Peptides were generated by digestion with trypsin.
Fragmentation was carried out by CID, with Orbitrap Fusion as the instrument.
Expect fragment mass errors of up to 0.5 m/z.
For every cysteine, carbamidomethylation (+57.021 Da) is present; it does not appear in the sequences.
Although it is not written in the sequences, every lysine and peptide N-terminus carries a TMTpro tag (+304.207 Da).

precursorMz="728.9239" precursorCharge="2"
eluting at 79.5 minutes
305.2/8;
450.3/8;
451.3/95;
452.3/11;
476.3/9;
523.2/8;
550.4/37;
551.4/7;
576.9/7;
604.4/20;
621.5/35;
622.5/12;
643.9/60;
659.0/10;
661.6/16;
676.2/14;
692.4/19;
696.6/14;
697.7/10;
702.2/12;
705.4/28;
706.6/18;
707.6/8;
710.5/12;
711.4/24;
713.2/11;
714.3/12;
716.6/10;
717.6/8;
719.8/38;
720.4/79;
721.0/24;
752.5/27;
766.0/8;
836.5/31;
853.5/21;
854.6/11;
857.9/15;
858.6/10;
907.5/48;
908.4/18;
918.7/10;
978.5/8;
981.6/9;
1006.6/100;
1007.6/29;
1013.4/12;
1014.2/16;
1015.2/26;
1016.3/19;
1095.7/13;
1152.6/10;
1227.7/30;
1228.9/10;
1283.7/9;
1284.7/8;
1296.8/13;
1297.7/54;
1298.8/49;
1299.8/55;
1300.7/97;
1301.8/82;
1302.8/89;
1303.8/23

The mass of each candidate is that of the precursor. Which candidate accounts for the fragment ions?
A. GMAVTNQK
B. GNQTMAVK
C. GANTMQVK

Best fit: B
Matched b and y ions per candidate: 3 for A, 13 for B and 5 for C.

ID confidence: 99%
Peak annotations: y1 at 451.3, y1 13C at 452.3, b2 at 476.3, y2 at 550.4, y2 13C at 551.4, b3 at 604.4, y3 at 621.5, y3 13C at 622.5, b4 at 705.4, parent-H2O++ at 719.8, y4 at 752.5, b5 at 836.5, y5 at 853.5, y5 13C at 854.6, b6 at 907.5, b6 13C at 908.4, a7 at 978.5, y6 at 981.6, b7 at 1006.6, b7 13C at 1007.6, y7 at 1095.7